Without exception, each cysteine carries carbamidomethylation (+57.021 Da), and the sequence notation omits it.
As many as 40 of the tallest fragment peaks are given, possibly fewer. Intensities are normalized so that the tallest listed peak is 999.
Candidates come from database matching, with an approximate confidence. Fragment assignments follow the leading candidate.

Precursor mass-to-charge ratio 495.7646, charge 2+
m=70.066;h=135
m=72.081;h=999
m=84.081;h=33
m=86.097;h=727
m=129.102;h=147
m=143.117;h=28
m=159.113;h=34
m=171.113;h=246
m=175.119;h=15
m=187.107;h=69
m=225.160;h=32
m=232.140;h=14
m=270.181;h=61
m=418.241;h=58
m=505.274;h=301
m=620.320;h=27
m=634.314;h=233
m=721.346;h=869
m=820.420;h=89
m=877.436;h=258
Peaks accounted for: 175.12 -> y(1) +R, 232.14 -> y(2) +G, 418.24 -> y(4) +SV, 505.27 -> y(5) +S, 634.31 -> y(6) +E, 721.35 -> y(7) +S, 820.42 -> y(8) +V, 877.44 -> y(9) +G, 171.11 -> b(2) +LG, 270.18 -> b(3) +V, 143.12 -> a(2), 159.11 -> internal-VS-CO, 187.11 -> internal-VS, 72.08 -> imm(V), 86.10 -> imm(L/I)
Sequence: LGVSESSVGR 85%; IGVSESSVGR 15%
Modified residues: none
Formula: C40H71N13O16
Calculated mass: 989.5142 Da
Precursor error: +0.5 ppm
Matched intensity: 91%
Bonds covered: 8 of 9
Protein's organism: Pseudomonas putida

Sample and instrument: The sample derives from Pseudomonas putida KT2440. Cells grown in M9 glucose + casamino acids to mid-log (OD580 ~1.0); whole-cell proteome trypsin digested; label-free LC-MS/MS on Agilent 1200 nanoLC with LTQ Orbitrap XL; MaxQuant/Perseus quantification. Peptides were generated by digestion with trypsin. Analysis was carried out on LTQ Orbitrap XL.